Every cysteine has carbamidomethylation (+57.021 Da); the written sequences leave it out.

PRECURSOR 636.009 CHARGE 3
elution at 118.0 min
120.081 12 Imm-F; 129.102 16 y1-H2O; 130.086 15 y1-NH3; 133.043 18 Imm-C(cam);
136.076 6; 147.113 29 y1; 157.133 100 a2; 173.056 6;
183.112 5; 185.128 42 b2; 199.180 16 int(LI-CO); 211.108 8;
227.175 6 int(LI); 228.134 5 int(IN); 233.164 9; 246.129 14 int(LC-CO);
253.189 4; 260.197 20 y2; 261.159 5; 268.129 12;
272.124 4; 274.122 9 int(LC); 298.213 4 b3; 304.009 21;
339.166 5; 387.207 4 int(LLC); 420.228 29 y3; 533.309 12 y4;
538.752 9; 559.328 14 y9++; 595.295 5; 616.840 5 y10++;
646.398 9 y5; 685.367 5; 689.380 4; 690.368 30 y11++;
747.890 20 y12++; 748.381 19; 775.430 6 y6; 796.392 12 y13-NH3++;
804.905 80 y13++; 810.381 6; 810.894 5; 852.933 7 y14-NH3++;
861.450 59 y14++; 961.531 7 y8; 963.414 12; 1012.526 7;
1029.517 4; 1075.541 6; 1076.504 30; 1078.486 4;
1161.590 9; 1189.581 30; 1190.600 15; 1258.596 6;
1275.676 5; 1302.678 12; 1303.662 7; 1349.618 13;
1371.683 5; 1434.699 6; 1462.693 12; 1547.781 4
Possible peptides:
#1 ALINDFDRVSELLCIK	99%
Mods: only the fixed ones
Elemental formula: C84H140N22O26S
Calculated monoisotopic mass: 1905.0030 Da
Bonds covered: 13 of 15
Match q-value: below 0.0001
Precursor neutral mass: 1905.005 Da

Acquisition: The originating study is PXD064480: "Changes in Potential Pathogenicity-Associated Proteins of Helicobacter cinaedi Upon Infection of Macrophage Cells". Taxon: Helicobacter cinaedi CCUG 18818 = ATCC BAA-847. Conditions of this sample: strain: ATCC BAA-847. Digestion enzyme: trypsin. The instrument was Q Exactive HF.